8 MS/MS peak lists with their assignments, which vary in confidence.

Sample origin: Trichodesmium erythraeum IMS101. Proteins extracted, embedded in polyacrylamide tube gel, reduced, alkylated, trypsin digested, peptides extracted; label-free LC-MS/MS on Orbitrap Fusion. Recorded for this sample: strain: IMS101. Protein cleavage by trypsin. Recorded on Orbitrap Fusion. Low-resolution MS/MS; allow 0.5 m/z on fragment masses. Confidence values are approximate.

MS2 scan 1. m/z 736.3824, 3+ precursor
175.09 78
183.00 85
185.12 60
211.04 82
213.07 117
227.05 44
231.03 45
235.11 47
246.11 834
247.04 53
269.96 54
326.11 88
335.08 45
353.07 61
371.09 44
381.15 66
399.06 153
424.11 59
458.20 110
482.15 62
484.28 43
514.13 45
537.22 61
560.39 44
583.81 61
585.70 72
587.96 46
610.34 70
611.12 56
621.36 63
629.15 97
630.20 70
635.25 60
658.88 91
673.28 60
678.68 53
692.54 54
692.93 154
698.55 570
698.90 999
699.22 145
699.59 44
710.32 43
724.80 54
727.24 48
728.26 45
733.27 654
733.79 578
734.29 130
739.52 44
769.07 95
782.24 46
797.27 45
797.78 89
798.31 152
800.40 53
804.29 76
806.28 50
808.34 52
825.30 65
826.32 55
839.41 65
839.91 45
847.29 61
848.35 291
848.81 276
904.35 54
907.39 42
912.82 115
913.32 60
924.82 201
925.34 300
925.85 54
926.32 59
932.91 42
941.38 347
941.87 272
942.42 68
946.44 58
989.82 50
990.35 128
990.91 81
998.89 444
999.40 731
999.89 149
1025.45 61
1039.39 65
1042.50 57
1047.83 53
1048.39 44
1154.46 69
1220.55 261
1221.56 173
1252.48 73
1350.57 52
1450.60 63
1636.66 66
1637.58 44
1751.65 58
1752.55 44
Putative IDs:
* LPN[Deamidated]GETEPVVQVSELRPDAR: probable, 90%
Chemical formula: C94H155N27O34 | Mass error: +1.1 ppm | Species: Trichodesmium erythraeum | Observed mass: 2206.125 Da
Fragment ions: 698.90 [y19^3]; 246.11 [y2]; 999.40 [y18^2]; 733.27 [y13^2]; 941.38 [y17^2]; 848.35 [y15^2]; 692.93 [y19-H2O^3]; 798.31 [y14^2]; 990.35 [y18-H2O^2 or y18-NH3^2]; 912.82 [y16^2]; 458.20 [y4]; 326.11 [b3]; 183.00 [a2]; 211.04 [b2]; 175.09 [y1]; 635.25 [y11^2]; 1042.50 [y9]

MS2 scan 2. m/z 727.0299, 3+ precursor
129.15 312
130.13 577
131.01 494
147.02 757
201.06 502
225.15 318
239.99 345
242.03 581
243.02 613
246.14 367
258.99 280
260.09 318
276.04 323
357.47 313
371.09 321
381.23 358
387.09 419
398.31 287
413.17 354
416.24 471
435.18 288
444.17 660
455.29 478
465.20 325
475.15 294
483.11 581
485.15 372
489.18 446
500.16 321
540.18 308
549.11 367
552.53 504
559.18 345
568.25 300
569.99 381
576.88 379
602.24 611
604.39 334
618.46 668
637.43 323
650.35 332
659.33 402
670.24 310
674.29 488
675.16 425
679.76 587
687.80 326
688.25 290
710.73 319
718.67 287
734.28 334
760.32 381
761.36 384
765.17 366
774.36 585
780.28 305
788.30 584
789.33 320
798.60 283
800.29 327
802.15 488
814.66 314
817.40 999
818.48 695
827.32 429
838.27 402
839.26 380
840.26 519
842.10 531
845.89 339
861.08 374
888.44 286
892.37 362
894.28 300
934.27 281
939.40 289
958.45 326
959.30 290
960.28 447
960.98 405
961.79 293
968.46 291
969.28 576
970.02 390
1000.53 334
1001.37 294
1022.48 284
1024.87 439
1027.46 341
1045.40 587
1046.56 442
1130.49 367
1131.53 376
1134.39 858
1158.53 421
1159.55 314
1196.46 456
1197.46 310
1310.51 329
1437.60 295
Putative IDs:
* LQEELEQLEVEGSAGEGLVK with a sodium ion in place of a proton (+21.982 Da); the site is not settled: probable, 90%
Species: Trichodesmium erythraeum | Observed mass: 2178.068 Da
Fragment ions: 817.40 [y9]; 147.02 [y1]; 602.24 [y6]; 242.03 [b2]; 969.28 [y18^2]; 840.26 [y16^2]; 416.24 [y4]; 1196.46 [y12]; 760.32 [y8]; 485.15 [y10^2]; 246.14 [y2]; 371.09 [b3]; 500.16 [b4]; 1197.46 [y12 13C]; 1437.60 [y14]; 968.46 [y10]

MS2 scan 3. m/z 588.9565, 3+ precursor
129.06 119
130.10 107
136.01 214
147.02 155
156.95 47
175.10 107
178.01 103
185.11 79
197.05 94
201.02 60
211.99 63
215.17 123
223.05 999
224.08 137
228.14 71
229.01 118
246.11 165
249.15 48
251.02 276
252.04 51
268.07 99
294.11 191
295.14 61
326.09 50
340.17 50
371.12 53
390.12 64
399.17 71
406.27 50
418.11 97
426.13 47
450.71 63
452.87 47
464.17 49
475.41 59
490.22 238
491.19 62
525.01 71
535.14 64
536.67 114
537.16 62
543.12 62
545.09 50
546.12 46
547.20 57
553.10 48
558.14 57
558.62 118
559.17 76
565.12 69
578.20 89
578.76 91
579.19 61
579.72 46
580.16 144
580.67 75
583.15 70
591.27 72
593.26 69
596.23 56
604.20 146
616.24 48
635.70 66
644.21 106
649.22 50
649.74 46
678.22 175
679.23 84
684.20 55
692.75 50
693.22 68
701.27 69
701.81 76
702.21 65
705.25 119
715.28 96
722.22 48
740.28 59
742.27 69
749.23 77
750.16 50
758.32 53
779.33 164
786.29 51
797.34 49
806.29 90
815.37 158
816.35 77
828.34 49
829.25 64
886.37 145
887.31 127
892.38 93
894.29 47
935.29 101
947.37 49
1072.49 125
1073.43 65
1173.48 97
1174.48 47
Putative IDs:
* SYLNNTGEAHSTPVFK: confident, 99%
Chemical formula: C78H117N21O26 | Mass error: -0.1 ppm | Species: Trichodesmium erythraeum | Observed mass: 1763.848 Da | Peptide ends: one end was not made by the enzyme
Fragment ions: 223.05 [a2]; 251.02 [b2]; 490.22 [y4]; 136.01 [imm. Y]; 294.11 [y2]; 678.22 [y6]; 815.37 [y7]; 147.02 [y1]; 886.37 [y8]; 1072.49 [y10]; 129.06 [y1-H2O]; 536.67 [y10^2]; 644.21 [y12^2]; 1173.48 [y11]; 197.05 [y3^2]; 578.20 [y11-H2O^2]; 679.23 [y6 13C]; 816.35 [y7 13C]; 591.27 [y5]; 701.27 [y13^2]; 693.22 [b6]; 1073.43 [y10 13C]; 491.19 [y4 13C]; 797.34 [y7-H2O]

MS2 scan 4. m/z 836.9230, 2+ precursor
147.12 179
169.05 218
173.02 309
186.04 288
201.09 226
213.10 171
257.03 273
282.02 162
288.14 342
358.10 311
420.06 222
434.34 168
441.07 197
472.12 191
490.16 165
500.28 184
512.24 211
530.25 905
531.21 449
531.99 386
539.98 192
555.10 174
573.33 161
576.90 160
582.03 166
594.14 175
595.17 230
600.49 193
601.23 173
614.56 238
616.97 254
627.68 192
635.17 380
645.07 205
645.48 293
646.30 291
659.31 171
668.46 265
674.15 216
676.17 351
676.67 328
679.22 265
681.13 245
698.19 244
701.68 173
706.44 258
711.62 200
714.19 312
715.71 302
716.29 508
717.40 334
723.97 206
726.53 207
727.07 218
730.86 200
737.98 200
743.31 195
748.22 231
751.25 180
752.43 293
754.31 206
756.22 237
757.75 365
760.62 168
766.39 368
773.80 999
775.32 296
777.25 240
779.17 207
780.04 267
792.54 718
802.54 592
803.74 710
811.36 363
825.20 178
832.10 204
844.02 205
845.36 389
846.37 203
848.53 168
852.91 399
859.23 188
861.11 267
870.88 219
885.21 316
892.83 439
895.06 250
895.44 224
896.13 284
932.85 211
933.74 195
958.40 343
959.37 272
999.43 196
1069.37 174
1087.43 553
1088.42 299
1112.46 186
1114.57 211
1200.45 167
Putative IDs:
* GQATDIEIEAN[Deamidated]EILR: confident, 98%
Chemical formula: C70H117N19O28 | Mass error: -0.1 ppm | Species: Trichodesmium erythraeum | Observed mass: 1671.831 Da
Fragment ions: 530.25 [y4]; 1087.43 [y9]; 716.29 [y6]; 845.36 [y7]; 811.36 [b8-NH3]; 958.40 [y8]; 288.14 [y2]; 358.10 [b4]; 1088.42 [y9 13C]; 186.04 [b2]; 257.03 [b3]; 698.19 [b7-NH3]; 169.05 [b2-NH3]; 512.24 [y4-H2O]; 846.37 [y7 13C]; 1200.45 [y10]

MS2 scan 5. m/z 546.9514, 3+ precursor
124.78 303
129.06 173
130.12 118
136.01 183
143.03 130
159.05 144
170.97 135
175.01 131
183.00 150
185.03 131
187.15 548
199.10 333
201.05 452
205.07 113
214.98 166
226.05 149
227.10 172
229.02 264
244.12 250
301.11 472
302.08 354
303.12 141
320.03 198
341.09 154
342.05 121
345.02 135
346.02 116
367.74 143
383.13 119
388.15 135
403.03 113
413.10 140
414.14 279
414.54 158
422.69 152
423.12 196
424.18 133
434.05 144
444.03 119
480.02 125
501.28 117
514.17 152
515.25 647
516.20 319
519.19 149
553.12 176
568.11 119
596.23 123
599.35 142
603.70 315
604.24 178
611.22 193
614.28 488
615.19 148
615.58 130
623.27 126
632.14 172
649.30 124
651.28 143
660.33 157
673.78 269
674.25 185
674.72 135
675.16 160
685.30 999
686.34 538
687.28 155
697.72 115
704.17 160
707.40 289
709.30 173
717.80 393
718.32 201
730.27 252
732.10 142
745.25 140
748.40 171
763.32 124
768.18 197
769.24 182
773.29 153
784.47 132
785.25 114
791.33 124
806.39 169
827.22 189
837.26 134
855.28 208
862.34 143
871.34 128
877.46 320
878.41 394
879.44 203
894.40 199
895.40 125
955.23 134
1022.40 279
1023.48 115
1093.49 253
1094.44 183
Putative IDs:
* GM[Oxidation]DILAESVAVTLGPK with a sodium ion in place of a proton (+21.982 Da) (unlocalised): probable, 90%
Species: Trichodesmium erythraeum | Observed mass: 1637.832 Da
Fragment ions: 685.30 [y7]; 515.25 [y5]; 686.34 [y7 13C]; 614.28 [y6]; 301.11 [y3]; 717.80 [y14^2]; 414.14 [y4]; 244.12 [y2]; 855.28 [b8]; 768.18 [b7]; 611.22 [a6]; 129.06 [y1-H2O]; 227.10 [y2-NH3]; 226.05 [y2-H2O]; 615.19 [y6 13C]; 837.26 [b8-H2O]; 784.47 [y8]; 649.30 [y13^2]; 791.33 [y15^2]; 568.11 [b5]; 205.07 [b2]

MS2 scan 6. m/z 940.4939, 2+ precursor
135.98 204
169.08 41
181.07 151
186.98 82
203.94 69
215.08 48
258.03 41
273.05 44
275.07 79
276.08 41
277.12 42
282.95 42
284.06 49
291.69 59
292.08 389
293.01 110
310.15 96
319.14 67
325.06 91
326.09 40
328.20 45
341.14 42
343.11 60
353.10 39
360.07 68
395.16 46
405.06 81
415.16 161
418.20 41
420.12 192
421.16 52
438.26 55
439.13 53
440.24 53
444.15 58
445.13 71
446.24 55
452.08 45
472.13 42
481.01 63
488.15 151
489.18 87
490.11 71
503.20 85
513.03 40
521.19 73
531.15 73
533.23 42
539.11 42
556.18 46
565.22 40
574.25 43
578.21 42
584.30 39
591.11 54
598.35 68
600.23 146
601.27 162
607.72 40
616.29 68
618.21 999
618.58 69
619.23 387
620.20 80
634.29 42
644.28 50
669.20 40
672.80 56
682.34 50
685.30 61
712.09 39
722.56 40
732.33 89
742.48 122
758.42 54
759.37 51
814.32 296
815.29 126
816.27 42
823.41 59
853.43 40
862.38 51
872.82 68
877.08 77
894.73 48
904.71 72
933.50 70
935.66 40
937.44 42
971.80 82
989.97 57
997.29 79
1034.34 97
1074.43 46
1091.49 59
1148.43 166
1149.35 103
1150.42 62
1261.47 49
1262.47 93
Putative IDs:
* YQITILGGGYPVPTTN[Deamidated]GK: confident, 98%
Chemical formula: C86H134N20O27 | Mass error: +0.3 ppm | Species: Trichodesmium erythraeum | Observed mass: 1878.973 Da
Fragment ions: 618.21 [y6]; 292.08 [b2]; 814.32 [y8]; 420.12 [y4]; 1148.43 [y12]; 601.27 [b5-H2O]; 488.15 [b4-H2O]; 600.23 [y6-H2O]; 815.29 [y8 13C]; 1149.35 [y12 13C]; 1034.34 [y10]; 1262.47 [b12]; 732.33 [b6]; 503.20 [y5-H2O]; 186.98 [y2-NH3]; 405.06 [b3]; 275.07 [b2-NH3]; 521.19 [y5]; 319.14 [y3]; 1091.49 [y11]; 421.16 [y4 13C]; 1261.47 [y13]; 1074.43 [y11-NH3]

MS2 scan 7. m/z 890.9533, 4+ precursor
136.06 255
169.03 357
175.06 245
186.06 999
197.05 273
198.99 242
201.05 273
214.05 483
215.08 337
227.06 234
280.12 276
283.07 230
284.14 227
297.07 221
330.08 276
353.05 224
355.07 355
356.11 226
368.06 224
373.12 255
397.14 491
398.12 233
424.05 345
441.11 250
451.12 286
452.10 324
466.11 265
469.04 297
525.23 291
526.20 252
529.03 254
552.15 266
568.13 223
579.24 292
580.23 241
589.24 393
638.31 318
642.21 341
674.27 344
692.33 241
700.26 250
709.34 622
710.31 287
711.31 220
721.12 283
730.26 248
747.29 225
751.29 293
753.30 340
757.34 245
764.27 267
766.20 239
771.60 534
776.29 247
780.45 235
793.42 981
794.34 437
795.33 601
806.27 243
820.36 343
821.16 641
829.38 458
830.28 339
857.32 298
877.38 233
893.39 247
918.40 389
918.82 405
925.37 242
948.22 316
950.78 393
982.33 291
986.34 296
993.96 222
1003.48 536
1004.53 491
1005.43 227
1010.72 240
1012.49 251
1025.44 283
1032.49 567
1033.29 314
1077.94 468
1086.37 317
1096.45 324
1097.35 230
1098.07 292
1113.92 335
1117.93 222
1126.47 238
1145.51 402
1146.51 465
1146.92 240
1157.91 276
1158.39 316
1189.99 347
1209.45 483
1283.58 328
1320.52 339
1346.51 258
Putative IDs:
* NVPVTVAGIAFLSGGQSIEQ[Deamidated]SSAHLNAM[Oxidation]NALFGSR: possible, 45%
* NVPVTVAGIAFLSGGQSIEQSSAHLN[Deamidated]AM[Oxidation]NALFGSR: unlikely, 35%
* NVPVTVAGIAFLSGGQ[Deamidated]SIEQSSAHLNAM[Oxidation]NALFGSR: unlikely, 5%
The fragments leave the site open.
Species: Trichodesmium erythraeum | Observed mass: 3559.784 Da
Fragment ions (top candidate): 186.06 [a2]; 214.05 [b2]; 1209.45 [y11]; 1146.51 [y22^2]; 1189.99 [y23^2]; 1320.52 [y25^2]; 1096.45 [y10]; 579.24 [y5]; 982.33 [y9 or y18^2]; 1025.44 [y19^2]; 197.05 [b2-NH3]; 764.27 [y7]; 466.11 [y4]; 893.39 [y8-H2O]; 175.06 [y1]; 925.37 [y17^2]; 1097.35 [y10 13C]; 1117.93 [y21^2]

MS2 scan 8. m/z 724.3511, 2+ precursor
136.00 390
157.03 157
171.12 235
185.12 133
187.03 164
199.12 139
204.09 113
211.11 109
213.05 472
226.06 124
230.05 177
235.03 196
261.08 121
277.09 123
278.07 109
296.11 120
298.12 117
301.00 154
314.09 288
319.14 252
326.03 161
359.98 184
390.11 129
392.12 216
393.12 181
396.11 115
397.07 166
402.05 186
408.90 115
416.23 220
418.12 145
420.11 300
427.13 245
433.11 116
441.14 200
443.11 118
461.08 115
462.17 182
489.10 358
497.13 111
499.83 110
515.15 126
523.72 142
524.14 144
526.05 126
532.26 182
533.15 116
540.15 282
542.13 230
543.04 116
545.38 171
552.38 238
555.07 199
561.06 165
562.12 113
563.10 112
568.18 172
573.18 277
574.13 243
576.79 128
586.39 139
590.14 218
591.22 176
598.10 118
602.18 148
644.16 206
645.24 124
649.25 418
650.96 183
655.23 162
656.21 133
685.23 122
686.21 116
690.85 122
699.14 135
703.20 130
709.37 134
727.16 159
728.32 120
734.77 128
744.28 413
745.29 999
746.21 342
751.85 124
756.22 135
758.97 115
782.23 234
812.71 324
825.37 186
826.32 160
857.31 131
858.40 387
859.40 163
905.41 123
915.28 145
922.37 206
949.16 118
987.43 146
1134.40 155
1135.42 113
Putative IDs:
* TPDFELPDITN[Deamidated]GK: confident, 98%
Chemical formula: C64H98N14O24 | Mass error: -0.1 ppm | Species: Trichodesmium erythraeum | Observed mass: 1446.688 Da
Fragment ions: 745.29 [y7]; 858.40 [y8]; 746.21 [y7 13C]; 420.11 [y4]; 314.09 [b3]; 319.14 [y3]; 171.12 [a2]; 590.14 [b5]; 187.03 [y2-NH3]; 859.40 [y8 13C]; 987.43 [y9]; 915.28 [b8]; 199.12 [b2]; 703.20 [b6]; 685.23 [b6-H2O]; 296.11 [b3-H2O]; 443.11 [b4-H2O]; 433.11 [a4]; 461.08 [b4]; 204.09 [y2]